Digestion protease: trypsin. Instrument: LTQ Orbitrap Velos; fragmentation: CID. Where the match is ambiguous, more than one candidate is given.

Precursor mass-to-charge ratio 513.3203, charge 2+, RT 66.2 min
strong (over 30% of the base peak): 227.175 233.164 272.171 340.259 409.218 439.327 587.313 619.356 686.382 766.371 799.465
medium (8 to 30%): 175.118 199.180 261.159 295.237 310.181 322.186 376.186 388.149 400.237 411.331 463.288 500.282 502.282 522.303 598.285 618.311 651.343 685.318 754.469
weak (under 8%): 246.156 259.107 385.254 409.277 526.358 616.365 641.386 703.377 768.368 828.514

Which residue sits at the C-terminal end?
R, arginine.

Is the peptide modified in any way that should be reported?
Yes. Mods: deamidation on N6.

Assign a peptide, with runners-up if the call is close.
ILIVSN[Deamidated]IPR
Estimated confidence: 0.99

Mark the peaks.
* 175.118 = y1
* 272.171 = y2
* 385.254 = y3
* 500.282 = y4
* 587.313 = y5
* 686.382 = y6
* 799.465 = y7
* 400.237 = y7^2
* 227.175 = b2
* 340.259 = b3
* 439.327 = b4
* 526.358 = b5
* 641.386 = b6
* 754.469 = b7
* 199.180 = a2
* 411.331 = a4